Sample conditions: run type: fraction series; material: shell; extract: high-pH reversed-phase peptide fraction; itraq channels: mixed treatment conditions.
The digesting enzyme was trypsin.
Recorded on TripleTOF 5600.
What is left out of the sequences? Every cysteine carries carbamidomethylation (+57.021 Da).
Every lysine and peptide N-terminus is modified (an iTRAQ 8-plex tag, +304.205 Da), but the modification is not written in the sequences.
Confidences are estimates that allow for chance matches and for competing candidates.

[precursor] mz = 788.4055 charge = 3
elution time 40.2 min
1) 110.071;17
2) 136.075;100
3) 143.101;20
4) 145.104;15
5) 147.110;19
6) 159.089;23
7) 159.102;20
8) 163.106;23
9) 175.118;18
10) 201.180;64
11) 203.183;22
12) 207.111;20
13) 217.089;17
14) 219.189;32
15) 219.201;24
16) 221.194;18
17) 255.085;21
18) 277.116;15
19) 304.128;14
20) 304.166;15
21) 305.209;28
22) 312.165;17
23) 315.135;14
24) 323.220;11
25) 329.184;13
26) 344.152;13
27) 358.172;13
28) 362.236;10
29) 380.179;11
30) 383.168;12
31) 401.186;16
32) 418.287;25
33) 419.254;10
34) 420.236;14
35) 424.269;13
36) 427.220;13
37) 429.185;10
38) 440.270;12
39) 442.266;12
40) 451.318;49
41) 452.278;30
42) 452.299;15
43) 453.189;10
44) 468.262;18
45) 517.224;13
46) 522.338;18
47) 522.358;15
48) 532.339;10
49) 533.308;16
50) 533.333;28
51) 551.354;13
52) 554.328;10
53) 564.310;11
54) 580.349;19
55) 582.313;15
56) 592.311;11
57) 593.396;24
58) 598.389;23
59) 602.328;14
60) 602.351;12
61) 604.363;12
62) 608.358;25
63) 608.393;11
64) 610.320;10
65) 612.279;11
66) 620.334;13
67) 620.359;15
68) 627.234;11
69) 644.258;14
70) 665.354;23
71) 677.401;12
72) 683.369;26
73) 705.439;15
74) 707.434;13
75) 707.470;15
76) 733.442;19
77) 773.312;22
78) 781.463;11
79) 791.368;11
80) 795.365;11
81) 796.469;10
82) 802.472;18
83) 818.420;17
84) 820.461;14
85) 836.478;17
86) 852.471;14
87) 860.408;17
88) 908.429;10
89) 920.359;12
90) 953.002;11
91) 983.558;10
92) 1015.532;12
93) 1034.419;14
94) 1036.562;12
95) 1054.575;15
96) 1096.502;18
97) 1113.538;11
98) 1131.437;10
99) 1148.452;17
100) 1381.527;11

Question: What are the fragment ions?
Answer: y1 +K (451.318), y2 +F (598.389), y6 (1015.532), b1 +F (452.278), b2 +V (551.354), b4 +GV (707.434), b5 +E (836.478), b6 +F (983.558), b2-H2O (533.333), immonium Y (136.075)

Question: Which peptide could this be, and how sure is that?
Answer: FVGVEFDSYSNSEFK
Confidence in the match: firm